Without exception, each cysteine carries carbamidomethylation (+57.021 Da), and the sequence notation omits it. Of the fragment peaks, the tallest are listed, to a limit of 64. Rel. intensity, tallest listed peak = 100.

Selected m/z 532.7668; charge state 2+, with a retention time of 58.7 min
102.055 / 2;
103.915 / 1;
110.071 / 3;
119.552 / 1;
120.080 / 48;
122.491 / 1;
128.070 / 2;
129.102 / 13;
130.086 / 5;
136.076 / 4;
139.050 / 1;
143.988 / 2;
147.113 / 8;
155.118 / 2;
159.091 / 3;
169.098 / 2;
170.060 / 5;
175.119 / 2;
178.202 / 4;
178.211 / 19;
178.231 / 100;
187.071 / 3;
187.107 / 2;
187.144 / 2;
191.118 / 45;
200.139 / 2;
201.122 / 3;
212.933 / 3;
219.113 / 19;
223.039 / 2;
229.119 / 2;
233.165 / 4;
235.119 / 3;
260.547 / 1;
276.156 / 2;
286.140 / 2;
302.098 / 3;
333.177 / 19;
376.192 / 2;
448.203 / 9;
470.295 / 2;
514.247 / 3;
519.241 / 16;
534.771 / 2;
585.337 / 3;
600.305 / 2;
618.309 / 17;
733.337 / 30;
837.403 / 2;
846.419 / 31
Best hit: AFLDVADGEK
Certainty: 99%
PTMs: none
Molecular formula: C47H73N11O17
Calculated mass: 1063.5186 Da
Bonds covered: 8 of 9
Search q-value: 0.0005
Measured neutral mass: 1063.519 Da
Specificity: one end was not made by the enzyme
Order not fixed by the main ion series: A1-F2
Identified fragments:
* 102.055 = imm E
* 120.080 = imm F
* 129.102 = y(1)-H2O
* 130.086 = y(1)-NH3
* 147.113 = y(1)
* 187.071 = AD internal
* 191.118 = a(2)
* 201.122 = LD-CO internal
* 219.113 = b(2)
* 229.119 = LD internal
* 276.156 = y(2)
* 286.140 = DVA internal
* 302.098 = DGE internal
* 333.177 = y(3)
* 448.203 = y(4)
* 519.241 = y(5)
* 618.309 = y(6)
* 733.337 = y(7)
* 846.419 = y(8)

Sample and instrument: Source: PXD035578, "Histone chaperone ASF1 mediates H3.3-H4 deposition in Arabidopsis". The sample comes from Arabidopsis thaliana. The protease here was trypsin. Peptide fragmentation: HCD.